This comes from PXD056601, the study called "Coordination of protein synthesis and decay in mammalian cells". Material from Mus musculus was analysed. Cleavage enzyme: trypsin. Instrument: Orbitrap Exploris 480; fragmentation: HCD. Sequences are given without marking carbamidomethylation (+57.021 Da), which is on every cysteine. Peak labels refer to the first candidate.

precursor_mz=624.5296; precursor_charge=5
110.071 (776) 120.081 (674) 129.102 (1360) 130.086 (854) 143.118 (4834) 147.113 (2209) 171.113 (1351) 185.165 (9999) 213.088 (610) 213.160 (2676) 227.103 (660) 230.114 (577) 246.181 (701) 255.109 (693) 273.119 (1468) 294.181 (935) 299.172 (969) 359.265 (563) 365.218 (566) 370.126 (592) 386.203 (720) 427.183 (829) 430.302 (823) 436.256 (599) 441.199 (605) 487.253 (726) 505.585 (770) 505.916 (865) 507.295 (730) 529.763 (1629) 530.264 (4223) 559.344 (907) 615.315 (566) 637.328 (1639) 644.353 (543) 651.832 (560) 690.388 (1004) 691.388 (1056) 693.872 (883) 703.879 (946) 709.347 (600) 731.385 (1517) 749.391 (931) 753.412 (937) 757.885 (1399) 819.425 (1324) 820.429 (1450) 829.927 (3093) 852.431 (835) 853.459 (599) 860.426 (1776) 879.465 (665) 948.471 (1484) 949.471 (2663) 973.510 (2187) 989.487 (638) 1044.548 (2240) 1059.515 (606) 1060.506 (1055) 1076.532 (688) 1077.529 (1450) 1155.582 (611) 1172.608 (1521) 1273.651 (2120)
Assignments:
- 147.113: y1
- 757.885: y13^2
- 129.102: y1-H2O
- 753.412: b14^2
- 505.916: y13^3 iso1
- 130.086: y1-NH3
- 852.431: y7
- 110.071: H immonium
- 505.585: y13^3
- 989.487: y8
- 709.347: y12^2
- 651.832: y11^2
Peptide: VPEVDIKGPKVDIDVPDVDVHGPDWHLK, probable
Precursor mass error: -0.6 ppm
Intensity explained: 14%
Bond coverage: 7 of 27
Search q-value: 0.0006
Protein match: AHNAK nucleoprotein (Ahnak, E9Q616)
Taxon: Mus musculus
Probable co-eluting peptide: LVGSQLTQALESHAAAFK [z=3] - b2 213.160, y2 294.181, y3 365.218, y4 436.256, y5 507.295, y6 644.353, y7 731.385, y8 860.426, y9 973.510, y10 1044.548, y11 1172.608, y12 1273.651